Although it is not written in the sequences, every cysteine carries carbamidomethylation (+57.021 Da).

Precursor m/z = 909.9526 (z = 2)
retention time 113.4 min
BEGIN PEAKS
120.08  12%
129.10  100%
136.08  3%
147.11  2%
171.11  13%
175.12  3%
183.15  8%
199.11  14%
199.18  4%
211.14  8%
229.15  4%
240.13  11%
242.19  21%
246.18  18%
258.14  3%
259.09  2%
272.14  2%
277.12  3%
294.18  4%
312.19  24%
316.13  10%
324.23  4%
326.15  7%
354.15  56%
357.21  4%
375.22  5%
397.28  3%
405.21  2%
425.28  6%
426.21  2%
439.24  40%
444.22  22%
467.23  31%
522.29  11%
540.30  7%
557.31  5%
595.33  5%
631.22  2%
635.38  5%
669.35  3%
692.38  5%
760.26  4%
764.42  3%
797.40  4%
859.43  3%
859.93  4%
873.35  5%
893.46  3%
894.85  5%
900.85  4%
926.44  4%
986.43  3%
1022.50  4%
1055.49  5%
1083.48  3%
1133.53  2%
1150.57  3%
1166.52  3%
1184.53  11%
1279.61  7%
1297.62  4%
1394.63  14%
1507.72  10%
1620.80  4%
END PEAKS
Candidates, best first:
1. TPLLDEQEEEIFEKV (secure)
Elemental formula: C81H127N17O30 | From protein: Plasma membrane calcium-transporting ATPase 4 (ATP2B4, D3K0R6) | Protein positions: 1145-1159 | Organism: Bos taurus | Neutral mass: 1817.891 Da | Specificity: one end was not made by the enzyme | Stretches of unproven order: K14-V15
Ion assignments:
immonium F: 120.08
a(2): 171.11
b(2): 199.11
y(2)-NH3: 229.15
y(2): 246.18
b(3)-H2O: 294.18
b(3): 312.19
internal-PLL: 324.23
y(3)-H2O: 357.21
y(3): 375.22
a(4): 397.28
internal-FEK: 405.21
b(4): 425.28
y(4): 522.29
b(5): 540.30
y(5): 635.38
b(6): 669.35
y(6): 764.42
b(7): 797.40
y(14)^2: 859.43
y(14)^2 M+1: 859.93
y(7): 893.46
b(8): 926.44
y(8): 1022.50
b(9): 1055.49
y(9)-NH3: 1133.53
y(9): 1150.57
b(10)-H2O: 1166.52
b(10): 1184.53
y(10): 1279.61
b(11): 1297.62
y(11): 1394.63
y(12): 1507.72
y(13): 1620.80

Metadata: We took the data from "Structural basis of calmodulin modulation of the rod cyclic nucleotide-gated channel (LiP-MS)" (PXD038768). The sample comes from Bos taurus. Recorded for this sample: material: rod outer segment membranes. Digestion: trypsin. These are HCD spectra acquired on Orbitrap Exploris 480.